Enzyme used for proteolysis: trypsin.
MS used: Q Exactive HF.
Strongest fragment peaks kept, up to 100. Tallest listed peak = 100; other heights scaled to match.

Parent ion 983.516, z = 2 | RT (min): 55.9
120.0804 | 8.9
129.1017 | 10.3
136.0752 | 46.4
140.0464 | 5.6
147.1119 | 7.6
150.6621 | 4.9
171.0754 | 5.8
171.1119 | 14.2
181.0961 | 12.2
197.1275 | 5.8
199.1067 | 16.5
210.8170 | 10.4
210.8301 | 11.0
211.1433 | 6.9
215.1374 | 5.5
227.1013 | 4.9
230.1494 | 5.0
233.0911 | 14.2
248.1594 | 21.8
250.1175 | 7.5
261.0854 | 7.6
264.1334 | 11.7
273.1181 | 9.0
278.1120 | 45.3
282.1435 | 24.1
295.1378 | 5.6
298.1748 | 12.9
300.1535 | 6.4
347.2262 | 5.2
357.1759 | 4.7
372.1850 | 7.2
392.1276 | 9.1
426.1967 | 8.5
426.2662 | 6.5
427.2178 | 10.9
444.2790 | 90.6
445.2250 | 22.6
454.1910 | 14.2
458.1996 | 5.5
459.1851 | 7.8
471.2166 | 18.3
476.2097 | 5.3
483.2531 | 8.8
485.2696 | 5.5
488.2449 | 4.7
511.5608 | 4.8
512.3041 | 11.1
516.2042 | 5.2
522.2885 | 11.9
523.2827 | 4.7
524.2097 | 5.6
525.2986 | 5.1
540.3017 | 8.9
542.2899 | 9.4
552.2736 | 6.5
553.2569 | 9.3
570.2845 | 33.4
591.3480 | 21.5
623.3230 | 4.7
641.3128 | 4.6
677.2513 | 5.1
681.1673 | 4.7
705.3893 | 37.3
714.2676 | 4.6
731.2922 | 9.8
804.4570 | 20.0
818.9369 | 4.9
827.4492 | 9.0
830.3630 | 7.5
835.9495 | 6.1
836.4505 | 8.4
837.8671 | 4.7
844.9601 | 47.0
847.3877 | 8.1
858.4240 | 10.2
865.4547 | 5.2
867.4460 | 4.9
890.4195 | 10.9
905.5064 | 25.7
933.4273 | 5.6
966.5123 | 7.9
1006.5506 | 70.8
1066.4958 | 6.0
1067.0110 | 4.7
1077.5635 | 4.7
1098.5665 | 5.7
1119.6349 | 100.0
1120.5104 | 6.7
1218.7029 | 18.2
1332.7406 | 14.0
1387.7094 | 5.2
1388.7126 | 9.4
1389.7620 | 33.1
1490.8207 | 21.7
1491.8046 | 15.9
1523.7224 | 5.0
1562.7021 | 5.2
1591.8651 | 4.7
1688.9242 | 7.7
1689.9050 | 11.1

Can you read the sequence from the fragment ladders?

The precursor at m/z 983.516, charge 2+, has a neutral mass of 1965.017 Da.

The y ions, taken from the C-terminus, build up from water plus a proton (19.018):
y1 147.1119: +128.0941 = K
y2 248.1594: +101.0475 = T
y3 347.2262: +99.0668 = V
y4 444.2790: +97.0528 = P
y5 591.3480: +147.0690 = F
y6 705.3893: +114.0413 = N
y7 804.4570: +99.0677 = V
y8 905.5064: +101.0494 = T
y9 1006.5506: +101.0442 = T
y10 1119.6349: +113.0843 = L/I
y11 1218.7029: +99.0680 = V
y12 1332.7406: +114.0377 = N
y13 1389.7620: +57.0214 = G
y14 1490.8207: +101.0587 = T
y15 1591.8651: +101.0444 = T
y16 1688.9242: +97.0591 = P
Remainder from the last y ion to MH+: 277.10 = a gap that may be N + Y (this step gives no order)

b series read N-terminus first; origin at a proton (1.007):
b2 278.1120: +277.1047 = a gap that may be N + Y (this step gives no order)
b4 476.2097: +198.0977 = a gap that may be P + T (this step gives no order)
b? 847.3877: +371.1780 = an unresolved gap

These steps get as far as [277.1047 Da]PTTGNVLTTVNFPVTK, leaving the gaps open. L = Leu or Ile.

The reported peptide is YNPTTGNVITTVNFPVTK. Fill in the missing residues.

The gap of 277.1047 is YN, calculated 277.106.
Whole peptide: calculated 1965.021 Da, measured 1965.017.

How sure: 0.99
Peak assignments: imm. F 120.0804 | y1-H2O 129.1017 | imm. Y 136.0752 | y1 147.1119 | int(PT-CO) 171.1119 | int(PT-H2O) 181.0961 | int(PV) 197.1275 | int(PT) 199.1067 | int(IT) 215.1374 | y2-H2O 230.1494 | y2 248.1594 | a2 250.1175 | b2-NH3 261.0854 | int(TGN) 273.1181 | b2 278.1120 | int(PTT-H2O) 282.1435 | int(PVT) 298.1748 | int(PTT) 300.1535 | y3 347.2262 | int(PTTG) 357.1759 | int(TGNV) 372.1850 | y4-H2O 426.2662 | y4 444.2790 | b4-H2O 458.1996 | b4-NH3 459.1851 | int(PTTGN) 471.2166 | b4 476.2097 | int(PTTGNV) 570.2845 | y5 591.3480 | y6 705.3893 | b7-NH3 731.2922 | y7 804.4570 | b8-NH3 830.3630 | y16-H2O²⁺ 835.9495 | y16-NH3²⁺ 836.4505 | y16²⁺ 844.9601 | b8 847.3877 | y8 905.5064 | y9 1006.5506 | y10 1119.6349 | y11 1218.7029 | y12 1332.7406 | y13 1389.7620 | y14 1490.8207 | y15 1591.8651 | y16 1688.9242